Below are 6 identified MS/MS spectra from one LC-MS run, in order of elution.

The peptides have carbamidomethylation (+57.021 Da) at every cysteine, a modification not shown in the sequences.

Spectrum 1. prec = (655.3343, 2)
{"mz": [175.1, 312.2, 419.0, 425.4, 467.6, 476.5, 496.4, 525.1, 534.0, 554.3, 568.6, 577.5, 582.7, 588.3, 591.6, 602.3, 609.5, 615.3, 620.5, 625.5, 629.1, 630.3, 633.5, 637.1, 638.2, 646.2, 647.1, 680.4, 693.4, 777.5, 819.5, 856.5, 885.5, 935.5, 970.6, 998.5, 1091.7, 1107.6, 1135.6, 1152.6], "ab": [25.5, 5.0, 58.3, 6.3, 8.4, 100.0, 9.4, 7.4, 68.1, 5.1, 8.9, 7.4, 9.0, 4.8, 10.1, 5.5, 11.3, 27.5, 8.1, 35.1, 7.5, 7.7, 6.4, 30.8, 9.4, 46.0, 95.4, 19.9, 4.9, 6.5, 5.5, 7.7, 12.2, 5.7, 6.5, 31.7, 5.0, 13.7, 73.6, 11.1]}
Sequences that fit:
1) AGDDDRALALHR (prob. 99%)
Mods: none
Formula: C53H88N20O19
Calculated mass: 1308.6535 Da
Cleavages seen: 10 of 11
Measured neutral mass: 1308.654 Da
Annotated peaks: 175.1 (y1); 312.2 (y2); 419.0 (y7^2+); 425.4 (y3); 476.5 (y8^2+); 496.4 (y4); 534.0 (y9^2+); 568.6 (b11^2+); 591.6 (y10^2+); 602.3 (a6); 609.5 (y5); 630.3 (b6); 646.2 (precursor-18^2+); 680.4 (y6); 819.5 (y7-17); 885.5 (b9); 970.6 (a10); 998.5 (b10); 1107.6 (a11); 1135.6 (b11)

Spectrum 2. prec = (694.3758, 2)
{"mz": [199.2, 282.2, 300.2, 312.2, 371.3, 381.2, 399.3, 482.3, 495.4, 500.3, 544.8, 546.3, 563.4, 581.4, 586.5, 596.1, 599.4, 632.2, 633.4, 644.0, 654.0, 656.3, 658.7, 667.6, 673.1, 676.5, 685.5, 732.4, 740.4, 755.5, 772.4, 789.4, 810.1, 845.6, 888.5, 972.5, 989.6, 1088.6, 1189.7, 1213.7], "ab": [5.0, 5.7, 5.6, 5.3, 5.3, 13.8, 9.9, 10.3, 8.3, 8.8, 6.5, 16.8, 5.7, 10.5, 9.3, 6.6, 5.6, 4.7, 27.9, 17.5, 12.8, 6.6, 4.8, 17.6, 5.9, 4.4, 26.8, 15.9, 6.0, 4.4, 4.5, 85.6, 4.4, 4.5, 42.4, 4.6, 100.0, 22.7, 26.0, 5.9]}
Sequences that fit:
1) TPTVTVGVSPHHR (prob. 99%)
Mods: none
Formula: C60H98N20O18
Calculated mass: 1386.7368 Da
Cleavages seen: 11 of 12
Measured neutral mass: 1386.737 Da
Annotated peaks: 199.2 (b2); 282.2 (b3-18); 300.2 (b3); 312.2 (y2); 371.3 (a4); 381.2 (b4-18); 399.3 (b4); 482.3 (b5-18); 495.4 (y9^2+); 500.3 (b5); 544.8 (y10^2+); 546.3 (y4); 581.4 (b6-18); 586.5 (y11-18^2+); 599.4 (b6); 633.4 (y5); 644.0 (y12^2+); 656.3 (b7); 685.5 (precursor-18^2+); 732.4 (y6); 755.5 (b8); 772.4 (y7-17); 789.4 (y7); 888.5 (y8); 972.5 (y9-17); 989.6 (y9); 1088.6 (y10); 1189.7 (y11); 1213.7 (b12)

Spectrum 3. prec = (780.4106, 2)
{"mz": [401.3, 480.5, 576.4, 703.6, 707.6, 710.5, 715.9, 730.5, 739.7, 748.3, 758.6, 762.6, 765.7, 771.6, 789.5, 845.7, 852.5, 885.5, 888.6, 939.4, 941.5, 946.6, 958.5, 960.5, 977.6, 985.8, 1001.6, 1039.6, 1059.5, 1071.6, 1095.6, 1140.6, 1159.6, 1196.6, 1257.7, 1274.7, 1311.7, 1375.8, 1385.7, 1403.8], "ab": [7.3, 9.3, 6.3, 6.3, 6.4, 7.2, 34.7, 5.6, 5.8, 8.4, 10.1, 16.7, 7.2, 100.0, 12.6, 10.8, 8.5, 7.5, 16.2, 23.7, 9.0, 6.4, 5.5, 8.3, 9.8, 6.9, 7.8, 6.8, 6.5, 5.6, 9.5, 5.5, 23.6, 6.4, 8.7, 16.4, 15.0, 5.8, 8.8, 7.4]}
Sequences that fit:
1) ERDGTIVNVSSVAGR (prob. 99%)
Mods: none
Formula: C63H110N22O24
Calculated mass: 1558.8063 Da
Cleavages seen: 11 of 14
Measured neutral mass: 1558.807 Da
Annotated peaks: 401.3 (b3); 576.4 (y6); 715.9 (y14^2+); 771.6 (precursor-18^2+); 789.5 (y8); 885.5 (b8); 888.6 (y9); 1001.6 (y10); 1071.6 (b10); 1140.6 (b11-18); 1159.6 (y12); 1257.7 (b12); 1274.7 (y13); 1311.7 (b13-17); 1385.7 (b14)

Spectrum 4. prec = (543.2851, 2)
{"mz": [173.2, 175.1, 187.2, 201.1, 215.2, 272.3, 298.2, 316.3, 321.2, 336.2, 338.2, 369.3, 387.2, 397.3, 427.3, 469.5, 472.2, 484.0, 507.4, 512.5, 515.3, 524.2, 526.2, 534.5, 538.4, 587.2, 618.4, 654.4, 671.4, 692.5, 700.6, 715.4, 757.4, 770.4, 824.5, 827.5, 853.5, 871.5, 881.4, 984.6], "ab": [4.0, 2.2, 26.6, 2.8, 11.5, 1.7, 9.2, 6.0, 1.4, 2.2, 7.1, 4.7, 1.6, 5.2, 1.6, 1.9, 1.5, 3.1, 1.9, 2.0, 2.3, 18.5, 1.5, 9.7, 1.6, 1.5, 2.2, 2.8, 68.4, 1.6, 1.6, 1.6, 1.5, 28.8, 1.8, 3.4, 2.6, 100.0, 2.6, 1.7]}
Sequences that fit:
1) TLTVFGEYR (prob. 99%)
Mods: none
Formula: C50H76N12O15
Calculated mass: 1084.5553 Da
Cleavages seen: 6 of 8
Measured neutral mass: 1084.556 Da
Annotated peaks: 175.1 (y1); 187.2 (a2); 215.2 (b2); 298.2 (b3-18); 316.3 (b3); 336.2 (y5^2+); 338.2 (y2); 397.3 (b4-18); 524.2 (y4); 534.5 (precursor-18^2+); 654.4 (y5-17); 671.4 (y5); 770.4 (y6); 853.5 (y7-18); 871.5 (y7)

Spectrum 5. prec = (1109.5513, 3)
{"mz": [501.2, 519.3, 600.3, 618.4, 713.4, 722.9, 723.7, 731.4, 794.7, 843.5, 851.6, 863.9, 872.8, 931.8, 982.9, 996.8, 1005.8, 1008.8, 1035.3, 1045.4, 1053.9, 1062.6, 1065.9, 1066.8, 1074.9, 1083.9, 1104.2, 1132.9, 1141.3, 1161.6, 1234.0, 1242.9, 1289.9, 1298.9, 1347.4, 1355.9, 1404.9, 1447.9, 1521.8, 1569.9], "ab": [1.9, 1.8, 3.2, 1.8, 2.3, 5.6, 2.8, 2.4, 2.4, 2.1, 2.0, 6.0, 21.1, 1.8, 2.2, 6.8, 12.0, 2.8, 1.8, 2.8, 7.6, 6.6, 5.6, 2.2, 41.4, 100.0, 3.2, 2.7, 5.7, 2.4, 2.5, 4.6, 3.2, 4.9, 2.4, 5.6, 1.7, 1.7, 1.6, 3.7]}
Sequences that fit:
1) TSDQSVLLSDDPPLDLRLSEEELENARER (prob. 90%)
Mods: none
Formula: C138H228N40O55
Calculated mass: 3325.6274 Da
Cleavages seen: 6 of 28
Measured neutral mass: 3325.632 Da
Annotated peaks: 519.3 (b5); 600.3 (b6-18); 713.4 (b7-18); 722.9 (y18^3+); 731.4 (b7); 872.8 (y14^2+); 1074.9 (y18-18^2+); 1083.9 (y18^2+); 1141.3 (y19^2+); 1161.6 (b11); 1298.9 (y22^2+); 1569.9 (y27^2+)

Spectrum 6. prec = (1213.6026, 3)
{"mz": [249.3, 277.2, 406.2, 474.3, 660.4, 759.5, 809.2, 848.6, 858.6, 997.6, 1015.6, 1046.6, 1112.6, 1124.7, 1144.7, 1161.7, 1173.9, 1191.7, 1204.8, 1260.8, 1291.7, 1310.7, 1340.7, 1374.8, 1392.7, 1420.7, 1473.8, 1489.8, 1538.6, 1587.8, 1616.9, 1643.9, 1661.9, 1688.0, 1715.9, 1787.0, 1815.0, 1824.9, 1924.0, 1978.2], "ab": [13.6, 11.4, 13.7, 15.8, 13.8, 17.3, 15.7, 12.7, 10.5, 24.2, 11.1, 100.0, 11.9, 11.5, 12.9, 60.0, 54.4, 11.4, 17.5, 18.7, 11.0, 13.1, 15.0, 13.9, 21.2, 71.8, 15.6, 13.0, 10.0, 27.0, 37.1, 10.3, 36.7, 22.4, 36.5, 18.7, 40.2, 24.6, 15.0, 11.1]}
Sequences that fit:
1) LYEVDAELDRSEPVVVYGDDNVDPTSTWLTLK (prob. 90%)
Mods: none
Formula: C162H248N38O57
Calculated mass: 3637.7676 Da
Cleavages seen: 18 of 31
Measured neutral mass: 3637.786 Da
Annotated peaks: 249.3 (a2); 277.2 (b2); 406.2 (b3); 474.3 (y4); 660.4 (y5); 759.5 (b13^2+); 809.2 (b14^2+); 848.6 (y7); 858.6 (b15^2+); 1046.6 (y9); 1144.7 (y10-17); 1161.7 (y10); 1204.8 (b10); 1260.8 (y11); 1291.7 (b11); 1374.8 (y12); 1392.7 (a12); 1420.7 (b12); 1489.8 (y13); 1587.8 (y14-17); 1616.9 (b14); 1643.9 (y15-18); 1661.9 (y15); 1688.0 (a15); 1715.9 (b15); 1815.0 (b16); 1824.9 (y16); 1924.0 (y17); 1978.2 (b17)

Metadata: Cell pellet bead-beaten in RIPA buffer; proteins separated on 3-8% Tris-acetate gel, silver-stained, sliced by size range, reduced, alkylated, trypsin-digested in gel; nanoLC-MS/MS on Orbitrap Fusion Lumos. Sample conditions: run type: fraction series; organism: Candidatus Nanohaloarchaeum antarcticus with Halorubrum lacusprofundi (enrichment co-culture); material: cells (whole cell protein extract); extract: SDS-PAGE gel slice, in-gel trypsin digest; fraction: gel slice below 52 kDa. Cleavage enzyme: trypsin. The peptides were measured on Orbitrap Fusion Lumos. Fragment m/z values are accurate only to about 0.5.